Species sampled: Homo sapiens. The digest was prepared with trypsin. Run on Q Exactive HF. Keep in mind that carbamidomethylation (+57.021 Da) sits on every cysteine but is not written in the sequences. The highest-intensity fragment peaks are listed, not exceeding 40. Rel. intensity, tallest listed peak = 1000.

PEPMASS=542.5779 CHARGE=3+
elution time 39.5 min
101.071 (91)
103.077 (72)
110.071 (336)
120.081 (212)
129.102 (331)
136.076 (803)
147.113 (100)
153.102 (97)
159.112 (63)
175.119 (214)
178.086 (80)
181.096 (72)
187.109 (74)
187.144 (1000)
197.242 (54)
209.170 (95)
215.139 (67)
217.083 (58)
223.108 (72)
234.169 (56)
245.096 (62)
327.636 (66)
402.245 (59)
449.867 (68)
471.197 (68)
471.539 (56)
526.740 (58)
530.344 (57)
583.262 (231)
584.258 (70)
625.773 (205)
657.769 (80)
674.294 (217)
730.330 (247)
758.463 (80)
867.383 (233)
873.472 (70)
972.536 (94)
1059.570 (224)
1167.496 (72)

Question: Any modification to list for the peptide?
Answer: Yes. The peptide carries the following: oxidation on M4.

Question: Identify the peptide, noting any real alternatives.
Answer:
* TIPM[Oxidation]DGQHFCFTR 99%

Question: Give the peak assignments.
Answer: 101.071 immonium Q, 110.071 immonium H, 120.081 immonium F, 175.119 y1, 187.144 a2, 215.139 b2, 245.096 int(PM[Oxidation]), 471.197 y11^3, 526.740 y8^2, 583.262 y4, 584.258 y9^2, 625.773 y10-CH4SO^2, 657.769 y10^2, 730.330 y5, 867.383 y6, 1167.496 y9